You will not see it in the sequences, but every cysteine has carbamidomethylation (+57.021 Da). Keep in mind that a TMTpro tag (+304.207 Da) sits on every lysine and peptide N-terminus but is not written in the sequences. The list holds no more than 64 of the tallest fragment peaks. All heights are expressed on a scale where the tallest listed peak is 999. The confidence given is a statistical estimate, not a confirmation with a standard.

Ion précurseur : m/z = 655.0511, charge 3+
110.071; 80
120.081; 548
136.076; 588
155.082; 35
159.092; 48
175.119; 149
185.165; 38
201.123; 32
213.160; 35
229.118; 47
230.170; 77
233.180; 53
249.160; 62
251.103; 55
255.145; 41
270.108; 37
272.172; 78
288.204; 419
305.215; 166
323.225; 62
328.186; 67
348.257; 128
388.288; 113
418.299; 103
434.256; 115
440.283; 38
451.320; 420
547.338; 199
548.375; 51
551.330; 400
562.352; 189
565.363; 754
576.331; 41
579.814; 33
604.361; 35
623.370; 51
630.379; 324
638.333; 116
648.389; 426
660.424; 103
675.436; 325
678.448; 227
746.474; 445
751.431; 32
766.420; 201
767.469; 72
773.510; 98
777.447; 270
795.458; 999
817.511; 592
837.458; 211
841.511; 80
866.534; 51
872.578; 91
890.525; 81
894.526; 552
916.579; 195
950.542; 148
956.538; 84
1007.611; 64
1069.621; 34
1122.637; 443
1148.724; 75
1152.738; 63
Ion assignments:
* 120.081 = Imm-F
* 136.076 = Imm-Y
* 185.165 = int. VL-CO
* 201.123 = int. LD-CO
* 213.160 = int. VL
* 229.118 = int. LD
* 305.215 = intact tag
* 328.186 = int. VLD
* 434.256 = b1
* 451.320 = y1
* 547.338 = b2
* 565.363 = y2
* 576.331 = y7-NH3^2
* 630.379 = b3-H2O
* 648.389 = b3
* 678.448 = y3
* 777.447 = b4-H2O
* 795.458 = b4
* 841.511 = y4
* 866.534 = a5
* 894.526 = b5
* 956.538 = y5
* 1007.611 = b6
* 1069.621 = y6
* 1122.637 = b7
Best hit: ELTFVLDYINK
Confidence: 99%
Modified residues: only the fixed ones | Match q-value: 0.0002 | Protein match: WD repeat-containing protein 75 (Wdr75, A6INT4) | Protein positions: 145-155 | Residues the ladder does not order: none

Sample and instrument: This sample is of Rattus norvegicus origin. Sample conditions: material: hippocampus; time: aged (70 weeks old at start); tmt mix: ethanol gavage and water gavage rats; fraction: 12. Enzyme: trypsin. Acquisition was done on Q Exactive HF.